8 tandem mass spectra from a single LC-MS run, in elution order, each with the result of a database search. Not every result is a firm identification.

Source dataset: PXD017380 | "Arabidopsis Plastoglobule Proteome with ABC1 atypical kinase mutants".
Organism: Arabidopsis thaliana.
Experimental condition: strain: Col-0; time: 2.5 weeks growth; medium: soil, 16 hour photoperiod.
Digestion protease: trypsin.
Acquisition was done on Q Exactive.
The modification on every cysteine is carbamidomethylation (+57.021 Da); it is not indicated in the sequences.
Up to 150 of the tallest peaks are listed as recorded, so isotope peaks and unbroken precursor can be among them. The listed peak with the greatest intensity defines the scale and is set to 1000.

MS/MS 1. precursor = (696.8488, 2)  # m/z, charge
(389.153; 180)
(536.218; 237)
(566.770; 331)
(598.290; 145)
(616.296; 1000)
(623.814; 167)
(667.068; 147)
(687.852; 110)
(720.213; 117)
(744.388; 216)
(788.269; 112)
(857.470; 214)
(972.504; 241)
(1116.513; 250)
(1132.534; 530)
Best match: FLCDLKPGDEAK
Estimated confidence: 0.90
Calculated monoisotopic mass: 1391.6755 Da | Bonds covered: 5 of 11
Peak assignments: 616.296 -> y6; 1132.534 -> y10; 566.770 -> y10^2+; 972.504 -> y9; 536.218 -> b4; 744.388 -> y7; 857.470 -> y8; 389.153 -> internal-LCD; 598.290 -> y6-H2O

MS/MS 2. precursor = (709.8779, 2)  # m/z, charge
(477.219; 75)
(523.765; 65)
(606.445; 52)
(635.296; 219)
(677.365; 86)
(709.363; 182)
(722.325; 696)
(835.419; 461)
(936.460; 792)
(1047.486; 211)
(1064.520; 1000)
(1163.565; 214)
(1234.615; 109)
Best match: IAAVQTLSGTGACR[+14.0157]
Estimated confidence: 0.85
Calculated monoisotopic mass: 1417.7347 Da | Bonds covered: 8 of 13
Peak assignments: 1064.520 -> y10; 936.460 -> y9; 722.325 -> y7; 835.419 -> y8; 635.296 -> y6; 1163.565 -> y11; 1047.486 -> y10-NH3; 1234.615 -> y12; 477.219 -> y4; 523.765 -> y10-H2O^2+

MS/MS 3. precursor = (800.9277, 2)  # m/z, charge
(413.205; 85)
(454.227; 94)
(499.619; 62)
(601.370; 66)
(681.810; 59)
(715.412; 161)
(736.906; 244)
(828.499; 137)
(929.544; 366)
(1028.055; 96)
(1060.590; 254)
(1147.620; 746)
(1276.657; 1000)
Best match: GAPVESMTLNQQVVK
Estimated confidence: 0.99
Calculated monoisotopic mass: 1599.8290 Da | Bonds covered: 8 of 14
Peak assignments: 1276.657 -> y11; 1147.620 -> y10; 929.544 -> y8; 1060.590 -> y9; 736.906 -> y13^2+; 715.412 -> y6; 828.499 -> y7; 454.227 -> b5; 413.205 -> internal-PVES; 601.370 -> y5

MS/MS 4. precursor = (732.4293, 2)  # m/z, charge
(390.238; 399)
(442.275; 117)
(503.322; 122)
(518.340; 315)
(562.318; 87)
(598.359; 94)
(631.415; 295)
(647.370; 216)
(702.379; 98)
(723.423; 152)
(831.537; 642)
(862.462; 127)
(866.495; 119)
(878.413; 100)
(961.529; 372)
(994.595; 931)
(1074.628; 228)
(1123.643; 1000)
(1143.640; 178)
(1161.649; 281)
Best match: unassigned

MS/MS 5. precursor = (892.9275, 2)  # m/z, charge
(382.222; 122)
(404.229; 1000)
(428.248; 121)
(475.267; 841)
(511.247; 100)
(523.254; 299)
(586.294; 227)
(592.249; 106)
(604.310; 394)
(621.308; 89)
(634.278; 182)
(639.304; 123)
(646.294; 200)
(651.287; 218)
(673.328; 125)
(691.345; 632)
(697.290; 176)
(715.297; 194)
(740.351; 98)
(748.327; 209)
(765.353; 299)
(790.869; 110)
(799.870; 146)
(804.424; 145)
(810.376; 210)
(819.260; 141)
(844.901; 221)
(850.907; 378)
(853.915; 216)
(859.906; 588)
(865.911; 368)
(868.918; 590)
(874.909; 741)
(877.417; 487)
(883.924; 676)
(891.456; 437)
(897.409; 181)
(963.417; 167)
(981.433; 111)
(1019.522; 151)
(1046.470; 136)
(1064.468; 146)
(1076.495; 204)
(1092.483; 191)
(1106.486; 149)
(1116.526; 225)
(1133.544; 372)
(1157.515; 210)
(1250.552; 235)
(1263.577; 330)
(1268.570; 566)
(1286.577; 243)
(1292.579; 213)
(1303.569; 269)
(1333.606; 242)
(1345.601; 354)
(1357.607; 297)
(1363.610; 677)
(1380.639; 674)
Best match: VSAGLAENQSLSEAWAK, carrying an aluminium ion in place of three protons (+23.958 Da) at an undetermined site
Estimated confidence: 0.90
Organism: Arabidopsis thaliana
Peak assignments: 404.229 -> y3; 475.267 -> y4; 1363.610 -> b14-H2O; 883.924 -> prec-H2O^2+; 691.345 -> y6; 1268.570 -> y11-H2O; 604.310 -> y5; 1133.544 -> y10; 1357.607 -> y12; 1286.577 -> y11; 586.294 -> y5-H2O; 1116.526 -> y10-NH3; 1292.579 -> b13-H2O; 748.327 -> b8-H2O; 1076.495 -> b11-H2O; 634.278 -> b7-H2O; 963.417 -> b10-H2O; 1019.522 -> y9; 799.870 -> y15^2+; 804.424 -> y7; 673.328 -> y6-H2O; 428.248 -> b5; 981.433 -> b10; 790.869 -> y15-H2O^2+

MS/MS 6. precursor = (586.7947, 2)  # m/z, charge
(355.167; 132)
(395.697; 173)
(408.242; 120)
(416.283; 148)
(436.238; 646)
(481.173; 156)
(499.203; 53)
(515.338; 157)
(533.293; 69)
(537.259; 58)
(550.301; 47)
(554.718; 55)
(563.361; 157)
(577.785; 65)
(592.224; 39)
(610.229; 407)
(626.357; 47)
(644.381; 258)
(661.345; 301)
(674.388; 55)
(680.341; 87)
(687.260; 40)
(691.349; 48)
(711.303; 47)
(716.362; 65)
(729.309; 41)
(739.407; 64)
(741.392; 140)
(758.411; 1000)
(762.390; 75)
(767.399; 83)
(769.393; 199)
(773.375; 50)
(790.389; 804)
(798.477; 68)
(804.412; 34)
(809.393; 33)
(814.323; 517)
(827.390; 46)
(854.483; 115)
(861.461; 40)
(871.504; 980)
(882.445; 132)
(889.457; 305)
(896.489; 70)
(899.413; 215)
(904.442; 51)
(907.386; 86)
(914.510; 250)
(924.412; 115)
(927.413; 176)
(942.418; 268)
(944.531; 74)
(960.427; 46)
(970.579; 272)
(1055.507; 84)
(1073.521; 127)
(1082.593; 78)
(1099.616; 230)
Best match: VLDEEFGIVK with an aluminium ion in place of three protons (+23.958 Da); the site is not settled
Estimated confidence: 0.90
Peak assignments: 814.323 -> b7; 610.229 -> b5; 942.418 -> y8-H2O; 899.413 -> a8; 927.413 -> b8; 563.361 -> y5; 416.283 -> y4; 1073.521 -> y9; 1055.507 -> y9-H2O; 577.785 -> prec-H2O^2+; 716.362 -> y6; 537.259 -> y9^2+; 827.390 -> y7-H2O; 960.427 -> y8; 592.224 -> b5-H2O

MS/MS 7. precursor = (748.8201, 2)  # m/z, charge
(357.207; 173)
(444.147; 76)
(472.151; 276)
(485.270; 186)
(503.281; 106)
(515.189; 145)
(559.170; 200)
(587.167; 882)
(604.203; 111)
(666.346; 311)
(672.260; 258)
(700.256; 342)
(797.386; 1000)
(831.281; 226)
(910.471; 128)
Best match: ANDFDLMYEQVK + an aluminium ion in place of three protons (+23.958 Da) (site open)
Estimated confidence: 0.40
Peak assignments: 797.386 -> y6; 587.167 -> b5; 700.256 -> b6; 666.346 -> y5; 672.260 -> a6; 559.170 -> a5; 485.270 -> y4-H2O; 910.471 -> y7; 503.281 -> y4

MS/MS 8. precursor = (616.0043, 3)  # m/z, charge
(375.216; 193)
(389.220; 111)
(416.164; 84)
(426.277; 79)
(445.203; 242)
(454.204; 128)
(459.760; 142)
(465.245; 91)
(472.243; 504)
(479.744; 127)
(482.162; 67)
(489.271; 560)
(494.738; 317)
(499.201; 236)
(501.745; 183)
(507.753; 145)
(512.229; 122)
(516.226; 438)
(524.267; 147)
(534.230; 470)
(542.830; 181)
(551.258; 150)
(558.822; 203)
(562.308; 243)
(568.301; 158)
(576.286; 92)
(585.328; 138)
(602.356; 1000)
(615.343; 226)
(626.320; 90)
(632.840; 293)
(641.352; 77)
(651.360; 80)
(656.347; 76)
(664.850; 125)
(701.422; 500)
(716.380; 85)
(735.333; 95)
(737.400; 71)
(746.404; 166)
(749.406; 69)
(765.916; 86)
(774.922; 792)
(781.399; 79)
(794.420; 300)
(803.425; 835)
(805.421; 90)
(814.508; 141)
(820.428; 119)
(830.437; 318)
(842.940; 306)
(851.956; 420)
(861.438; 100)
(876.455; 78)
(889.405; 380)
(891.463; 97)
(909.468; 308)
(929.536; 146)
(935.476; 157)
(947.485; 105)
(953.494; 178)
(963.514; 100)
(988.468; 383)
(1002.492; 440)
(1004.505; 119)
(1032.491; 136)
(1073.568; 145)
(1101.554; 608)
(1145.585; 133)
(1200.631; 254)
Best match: VPTPNVSVVDLVINVEK, carrying an aluminium ion in place of three protons (+23.958 Da) at an undetermined site
Estimated confidence: 0.40
Peak assignments: 602.356 -> y5; 774.922 -> y14^2+; 489.271 -> y4; 472.243 -> y4-NH3; 701.422 -> y6; 953.494 -> y8; 935.476 -> y8-H2O; 814.508 -> y7; 585.328 -> y5-NH3; 1032.491 -> b10; 1145.585 -> b11; 1004.505 -> a10; 765.916 -> y14-H2O^2+